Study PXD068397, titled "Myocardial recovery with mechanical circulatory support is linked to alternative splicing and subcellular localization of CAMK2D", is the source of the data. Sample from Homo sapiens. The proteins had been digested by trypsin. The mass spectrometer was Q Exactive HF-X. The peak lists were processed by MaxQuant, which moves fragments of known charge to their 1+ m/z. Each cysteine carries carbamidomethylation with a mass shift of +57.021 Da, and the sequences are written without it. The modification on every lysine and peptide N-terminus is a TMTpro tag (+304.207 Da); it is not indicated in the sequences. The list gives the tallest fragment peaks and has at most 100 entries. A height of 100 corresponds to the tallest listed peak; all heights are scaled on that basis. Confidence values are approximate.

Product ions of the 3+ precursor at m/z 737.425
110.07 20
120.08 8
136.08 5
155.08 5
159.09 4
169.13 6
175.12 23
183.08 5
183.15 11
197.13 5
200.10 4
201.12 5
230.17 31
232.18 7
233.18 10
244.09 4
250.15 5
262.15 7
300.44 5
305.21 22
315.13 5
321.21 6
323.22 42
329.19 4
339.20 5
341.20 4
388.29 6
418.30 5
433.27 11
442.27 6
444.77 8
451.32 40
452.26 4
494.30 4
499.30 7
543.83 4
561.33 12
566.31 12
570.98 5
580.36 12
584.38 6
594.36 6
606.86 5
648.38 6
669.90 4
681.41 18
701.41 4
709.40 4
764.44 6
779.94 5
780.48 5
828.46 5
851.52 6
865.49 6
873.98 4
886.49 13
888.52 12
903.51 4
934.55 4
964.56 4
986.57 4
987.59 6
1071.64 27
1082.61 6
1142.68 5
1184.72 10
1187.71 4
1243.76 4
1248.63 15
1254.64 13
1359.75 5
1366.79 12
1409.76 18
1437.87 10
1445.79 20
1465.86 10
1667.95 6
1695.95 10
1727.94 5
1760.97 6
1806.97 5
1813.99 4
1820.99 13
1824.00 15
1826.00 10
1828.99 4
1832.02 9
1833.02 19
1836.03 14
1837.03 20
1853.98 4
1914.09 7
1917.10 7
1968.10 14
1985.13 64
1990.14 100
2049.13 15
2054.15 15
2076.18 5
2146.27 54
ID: QQWRPVLM[+15.9949]AVTEK
ID confidence: probable, 90%
Also possible: nothing close
Monoisotopic mass: 2209.2538 Da
Source protein: Beta-2-syntrophin (SNTB2, Q13425)
Location: 343-355
Precursor neutral mass: 2209.253 Da
Order not fixed by the main ion series: W3-R4, P5-L7
Ion assignments: 159.09: immonium W | 305.21: whole tag | 433.27: b1 | 451.32: y1 | 452.26: b4 2+ | 561.33: b2 | 580.36: y2 | 606.86: b7 2+ | 681.41: y3 | 780.48: y4 | 851.52: y5 | 886.49: b4-NH3 | 903.51: b4 | 934.55: y6-CH4SO | 1082.61: b6-NH3 | 1243.76: y9-CH4SO | 1359.75: b8 | 1366.79: b9-CH4SO | 1465.86: b10-CH4SO | 1695.95: b12-CH4SO | 1760.97: y12-NH3